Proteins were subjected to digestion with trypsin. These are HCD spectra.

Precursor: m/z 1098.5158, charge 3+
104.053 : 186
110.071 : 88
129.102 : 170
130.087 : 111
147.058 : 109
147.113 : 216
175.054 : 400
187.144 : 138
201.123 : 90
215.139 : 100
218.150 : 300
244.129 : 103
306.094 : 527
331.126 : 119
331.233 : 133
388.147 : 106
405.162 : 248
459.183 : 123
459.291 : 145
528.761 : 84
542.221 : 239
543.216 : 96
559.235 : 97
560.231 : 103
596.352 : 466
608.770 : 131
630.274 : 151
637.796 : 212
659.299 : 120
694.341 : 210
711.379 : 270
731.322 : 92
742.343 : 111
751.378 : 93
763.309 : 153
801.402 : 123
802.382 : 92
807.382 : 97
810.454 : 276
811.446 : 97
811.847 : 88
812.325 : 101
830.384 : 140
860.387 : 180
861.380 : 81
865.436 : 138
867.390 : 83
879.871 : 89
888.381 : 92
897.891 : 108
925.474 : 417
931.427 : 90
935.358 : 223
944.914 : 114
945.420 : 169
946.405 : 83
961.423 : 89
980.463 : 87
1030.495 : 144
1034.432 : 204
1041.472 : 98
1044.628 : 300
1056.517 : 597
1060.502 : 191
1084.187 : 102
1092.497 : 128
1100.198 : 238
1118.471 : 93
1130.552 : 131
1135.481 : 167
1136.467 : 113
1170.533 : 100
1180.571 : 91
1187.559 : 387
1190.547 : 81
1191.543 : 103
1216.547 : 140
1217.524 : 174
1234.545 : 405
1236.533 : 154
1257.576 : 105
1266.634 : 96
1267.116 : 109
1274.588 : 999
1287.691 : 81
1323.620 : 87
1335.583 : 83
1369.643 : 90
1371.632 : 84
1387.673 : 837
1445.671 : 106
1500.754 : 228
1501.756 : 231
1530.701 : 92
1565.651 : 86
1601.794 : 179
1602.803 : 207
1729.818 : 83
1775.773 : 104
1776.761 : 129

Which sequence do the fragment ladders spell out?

The uncharged mass of the precursor at m/z 1098.5158 (3+) is 3292.526 Da.

Here is the y series, read from the C-terminus and starting from water plus a proton (19.018):
y1 147.113: +128.095 = K
y2 218.150: +71.037 = A
y3 331.233: +113.083 = L/I
y4 459.291: +128.058 = Q
y5 596.352: +137.061 = H
y6 711.379: +115.027 = D
y7 810.454: +99.075 = V
y8 925.474: +115.020 = D
y9 1056.517: +131.043 = M
y10 1187.559: +131.042 = M
y11 1274.588: +87.029 = S
y12 1387.673: +113.085 = L/I
y13 1500.754: +113.081 = L/I
y14 1601.794: +101.040 = T
Beyond the last y ion, up to the whole peptide (MH+): 1691.74 = a gap (residues unknown)

b series | from N-terminus | start H+ (1.007):
b ion 175.054: +174.047 = perhaps S + S
b ion 306.094: +131.040 = M
b ion 405.162: +99.068 = V
b ion 763.309: +358.147 = a gap (residues unknown)
b ion 935.358: +172.049 = perhaps D + G (order unknown)
b ion 1034.432: +99.074 = V
b ion 1135.481: +101.049 = T
b ion 1234.545: +99.064 = V
b ion 1335.583: +101.038 = T

Between the cleavages of b 1335.583 and y 1601.794, by the precursor mass: 357.16 = a gap (residues unknown)

What the steps support is [174.047 Da]MV[358.147 Da][172.049 Da]VTVT[357.16 Da]TLLSMMDVDHQLAK; they leave the rest open. L = Leu or Ile.

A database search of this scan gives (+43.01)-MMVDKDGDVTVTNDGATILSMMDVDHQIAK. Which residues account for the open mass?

(+43.01)-M accounts for the 174.047 gap (calc. 174.046).
DKD accounts for the 358.147 gap (calc. 358.149).
GD accounts for the 172.049 gap (calc. 172.048).
NDGA accounts for the 357.16 gap (calc. 357.128).
Total: 3292.508 Da calculated, 3292.526 Da from the precursor.

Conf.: very high
Peaks accounted for: y1 (147.11), y2 (218.15), y3 (331.23), y4 (459.29), y5 (596.35), y6 (711.38), y7 (810.45), y8 (925.47), y9 (1056.52), y9^2 (528.76), y10 (1187.56), y11 (1274.59), y11^2 (637.80), y12 (1387.67), y12^2 (694.34), y13 (1500.75), y14 (1601.79), y14^2 (801.40), y16^2 (865.44), y19^2 (1030.50), y21^2 (1130.55), y25^2 (1323.62), b1 (175.05), b2 (306.09), b3 (405.16), b6 (763.31), b8 (935.36), b9 (1034.43), b10 (1135.48), b11 (1234.55), b12 (1335.58), y1-H2O (129.10), y1-NH3 (130.09), y2-NH3 (201.12), y10-NH3 (1170.53), b5-H2O (630.27), b8-H2O^2 (459.18), b10-H2O^2 (559.24), b11-H2O (1216.55), b11-NH3 (1217.52), b11-H2O^2 (608.77), b12-H2O^2 (659.30), b17-H2O (1775.77), b17-NH3 (1776.76), b17-H2O^2 (888.38), b18-H2O^2 (944.91), b18-NH3^2 (945.42), a1 (147.06), p-H2O^3 (1092.50), internal-TI-CO (187.14), internal-TI (215.14), internal-DK (244.13), internal-TND (331.13), internal-TNDG (388.15), immonium M (104.05), immonium H (110.07), y13 iso1 (1501.76), y14 iso1 (1602.80)